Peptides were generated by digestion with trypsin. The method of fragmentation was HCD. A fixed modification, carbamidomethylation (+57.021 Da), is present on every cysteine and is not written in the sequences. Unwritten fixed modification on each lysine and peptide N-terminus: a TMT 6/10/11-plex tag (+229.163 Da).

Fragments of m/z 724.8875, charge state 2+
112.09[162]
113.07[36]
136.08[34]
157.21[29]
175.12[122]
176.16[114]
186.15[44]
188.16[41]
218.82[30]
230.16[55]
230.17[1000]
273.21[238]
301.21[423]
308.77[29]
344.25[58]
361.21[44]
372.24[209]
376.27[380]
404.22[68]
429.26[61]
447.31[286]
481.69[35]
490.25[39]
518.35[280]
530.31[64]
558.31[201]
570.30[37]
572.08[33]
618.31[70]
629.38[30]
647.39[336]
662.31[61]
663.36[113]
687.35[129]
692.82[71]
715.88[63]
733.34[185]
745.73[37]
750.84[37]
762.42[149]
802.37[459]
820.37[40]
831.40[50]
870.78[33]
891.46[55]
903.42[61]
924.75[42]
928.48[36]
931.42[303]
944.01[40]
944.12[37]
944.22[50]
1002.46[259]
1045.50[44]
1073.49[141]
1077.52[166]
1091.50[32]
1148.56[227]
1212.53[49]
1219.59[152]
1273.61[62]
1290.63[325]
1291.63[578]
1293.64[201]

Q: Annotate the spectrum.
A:
m/z 230.17: whole tag
m/z 273.21: a1
m/z 301.21: b1
m/z 344.25: a2
m/z 372.24: b2
m/z 376.27: y1
m/z 429.26: b3
m/z 447.31: y2
m/z 518.35: y3
m/z 530.31: a4
m/z 558.31: b4
m/z 629.38: y4-H2O
m/z 647.39: y4
m/z 687.35: b5
m/z 715.88: precursor-H2O++
m/z 762.42: y5
m/z 802.37: b6
m/z 891.46: y6
m/z 903.42: a7
m/z 931.42: b7
m/z 1002.46: b8
m/z 1045.50: a9
m/z 1073.49: b9
m/z 1077.52: y8
m/z 1148.56: y9

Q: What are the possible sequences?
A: {"AAGEEDEAAK": "99%"}

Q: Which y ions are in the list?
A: y1, y2, y3, y4, y5, y6, y8 and y9.

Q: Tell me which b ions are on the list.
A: b1, b2, b3, b4, b5, b6, b7, b8 and b9.

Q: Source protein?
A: Uncharacterized protein (CHLRE_16g688050v5, A0A2K3CUK8), residues 394 to 403.